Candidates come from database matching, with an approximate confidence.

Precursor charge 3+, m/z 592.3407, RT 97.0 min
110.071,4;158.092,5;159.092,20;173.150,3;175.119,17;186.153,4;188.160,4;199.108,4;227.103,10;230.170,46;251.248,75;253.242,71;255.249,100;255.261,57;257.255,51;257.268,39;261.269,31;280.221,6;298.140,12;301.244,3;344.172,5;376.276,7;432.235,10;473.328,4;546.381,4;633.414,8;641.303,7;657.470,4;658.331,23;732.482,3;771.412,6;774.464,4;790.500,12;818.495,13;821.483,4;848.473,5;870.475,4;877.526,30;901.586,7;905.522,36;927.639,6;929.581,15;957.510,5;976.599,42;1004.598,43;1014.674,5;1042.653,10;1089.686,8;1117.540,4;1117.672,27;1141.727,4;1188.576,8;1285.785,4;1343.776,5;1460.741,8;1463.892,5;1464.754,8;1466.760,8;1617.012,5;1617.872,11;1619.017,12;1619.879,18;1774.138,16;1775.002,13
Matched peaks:
cleaved tag: 230.170
b5: 1004.598
a5: 976.599
b4: 905.522
a4: 877.526
b6: 1117.672
y5: 658.331
Imm-W: 159.092
y1: 175.119
precursor: 1775.002
b3: 818.495
int PEA: 298.140
a3: 790.500
y3: 432.235
a6: 1089.686
y10: 1188.576
y5-NH3: 641.303
y6: 771.412
y1-NH3: 158.092
y8: 957.510
b8: 1343.776
y2-NH3: 344.172
y9: 1117.540
y7: 870.475
Candidates, best first:
* (tmt)-K(tmt)AC(cam)SVIPEAWR | 99%
Mods: a TMT 6/10/11-plex tag on the N-terminus, a TMT 6/10/11-plex tag on K1 and carbamidomethylation on C3
Elemental formula: C74[13C]8H133N19[15N]2O20S
Precursor mass error: +2.1 ppm
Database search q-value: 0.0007
Protein match: Alpha glucosidase 2 (A0A3Q2D1K1)
Position in protein: 112-122
Protein's organism: Cyprinodon variegatus
Neutral mass: 1774.000 Da
Specificity: one end was not made by the enzyme
Order not shown by the fragments: P7-E8, A9-W10

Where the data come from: Sample source (organism): Cyprinodon variegatus. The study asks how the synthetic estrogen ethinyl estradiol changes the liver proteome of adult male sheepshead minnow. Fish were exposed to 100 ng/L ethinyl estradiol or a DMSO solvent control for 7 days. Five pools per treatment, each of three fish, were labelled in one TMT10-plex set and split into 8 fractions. Sample conditions: run type: fraction series; material: liver; sex: male; TMT mix: 5 ethinyl estradiol 100 ng/L pools and 5 solvent control (DMSO) pools; time: 7 days exposure. Enzyme: trypsin. Mass spectrometer used: LTQ Orbitrap Elite.